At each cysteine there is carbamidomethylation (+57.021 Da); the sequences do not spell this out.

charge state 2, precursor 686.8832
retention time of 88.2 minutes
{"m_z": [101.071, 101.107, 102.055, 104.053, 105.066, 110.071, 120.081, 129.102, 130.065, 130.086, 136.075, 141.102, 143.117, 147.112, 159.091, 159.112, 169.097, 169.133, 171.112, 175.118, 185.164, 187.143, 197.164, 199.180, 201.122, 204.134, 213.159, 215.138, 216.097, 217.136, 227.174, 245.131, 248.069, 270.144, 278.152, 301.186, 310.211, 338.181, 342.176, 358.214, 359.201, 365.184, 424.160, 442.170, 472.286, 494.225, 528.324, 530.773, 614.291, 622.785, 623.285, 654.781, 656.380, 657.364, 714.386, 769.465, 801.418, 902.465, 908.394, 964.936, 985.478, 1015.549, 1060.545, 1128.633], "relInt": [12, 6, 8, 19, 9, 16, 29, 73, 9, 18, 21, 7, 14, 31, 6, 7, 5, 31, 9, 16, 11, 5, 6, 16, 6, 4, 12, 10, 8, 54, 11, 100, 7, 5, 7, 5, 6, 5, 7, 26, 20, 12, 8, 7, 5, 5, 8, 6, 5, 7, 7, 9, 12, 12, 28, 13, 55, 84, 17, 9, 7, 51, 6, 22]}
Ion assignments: 101.071 (imm. Q), 104.053 (imm. M), 175.118 (y1), 187.143 (int LT-CO), 199.180 (int IL-CO), 215.138 (int LT), 217.136 (a2), 227.174 (int IL), 245.131 (b2), 342.176 (y3-NH3), 358.214 (b3), 359.201 (y3), 472.286 (y4), 657.364 (y6), 714.386 (y7), 801.418 (y8), 902.465 (y9), 1015.549 (y10), 1128.633 (y11)
Potential peptides:
#1 LMILTSGGQLPSR (firm)
Calculated monoisotopic mass: 1371.7544 Da; Precursor error: -1.9 ppm; Matched intensity: 52%; Neutral mass: 1371.752 Da

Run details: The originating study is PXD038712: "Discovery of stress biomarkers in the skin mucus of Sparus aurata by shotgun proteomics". Source species: Sparus aurata. Recorded for this sample: material: skin mucus; treatment: hypoxia. The peptides come from proteins digested with trypsin. MS instrument: Q Exactive.